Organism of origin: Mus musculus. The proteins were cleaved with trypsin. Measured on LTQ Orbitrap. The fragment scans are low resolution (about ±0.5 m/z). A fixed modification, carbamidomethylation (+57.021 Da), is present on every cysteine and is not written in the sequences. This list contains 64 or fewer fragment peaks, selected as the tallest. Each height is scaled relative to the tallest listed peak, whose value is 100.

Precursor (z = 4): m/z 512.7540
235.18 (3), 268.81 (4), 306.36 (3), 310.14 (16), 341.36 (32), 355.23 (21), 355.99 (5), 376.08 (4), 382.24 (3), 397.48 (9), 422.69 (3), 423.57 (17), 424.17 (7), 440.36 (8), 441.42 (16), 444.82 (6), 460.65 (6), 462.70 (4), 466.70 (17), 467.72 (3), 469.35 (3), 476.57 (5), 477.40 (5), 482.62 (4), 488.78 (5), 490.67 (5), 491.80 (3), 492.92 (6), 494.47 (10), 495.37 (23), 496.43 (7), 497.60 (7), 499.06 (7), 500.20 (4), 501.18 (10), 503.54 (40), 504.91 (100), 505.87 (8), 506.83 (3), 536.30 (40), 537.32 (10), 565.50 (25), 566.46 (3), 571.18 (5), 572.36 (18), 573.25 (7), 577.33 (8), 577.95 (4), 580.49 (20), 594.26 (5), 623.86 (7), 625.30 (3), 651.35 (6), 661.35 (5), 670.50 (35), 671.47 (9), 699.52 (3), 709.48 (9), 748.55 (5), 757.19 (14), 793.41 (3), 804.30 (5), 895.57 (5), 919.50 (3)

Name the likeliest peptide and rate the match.
AR(+6.02)PSPGHPLPHDEDPEER(+6.02)
Reliability: almost certain

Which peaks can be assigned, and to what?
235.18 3 unknown
268.81 4 unknown
306.36 3 unknown
310.14 16 y_2
341.36 32 unknown
355.23 21 b_7²⁺
355.99 5 unknown
376.08 4 unknown
382.24 3 unknown
397.48 9 unknown
422.69 3 unknown
423.57 17 unknown
424.17 7 unknown
440.36 8 unknown
441.42 16 unknown
444.82 6 unknown
460.65 6 unknown
462.70 4 unknown
466.70 17 b_13³⁺
467.72 3 unknown
469.35 3 unknown
476.57 5 unknown
477.40 5 unknown
482.62 4 unknown
488.78 5 unknown
490.67 5 unknown
491.80 3 unknown
492.92 6 unknown
494.47 10 unknown
495.37 23 unknown
496.43 7 unknown
497.60 7 unknown
499.06 7 unknown
500.20 4 unknown
501.18 10 unknown
503.54 40 unknown
504.91 100 b_14³⁺
505.87 8 unknown
506.83 3 unknown
536.30 40 y_4
537.32 10 y_4 iso1
565.50 25 y_9²⁺
566.46 3 unknown
571.18 5 unknown
572.36 18 b_6
573.25 7 b_6 iso1
577.33 8 b_11²⁺
577.95 4 unknown
580.49 20 b_16³⁺
594.26 5 unknown
623.86 7 unknown
625.30 3 unknown
651.35 6 y_5
661.35 5 unknown
670.50 35 y_11²⁺
671.47 9 unknown
699.52 3 b_13²⁺
709.48 9 b_7
748.55 5 unknown
757.19 14 b_14²⁺
793.41 3 unknown
804.30 5 unknown
895.57 5 unknown
919.50 3 b_9

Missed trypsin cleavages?
No site was missed.

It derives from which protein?
RNA polymerase II-associated protein 1 (Rpap1, Q80TE0), residues 77 to 94.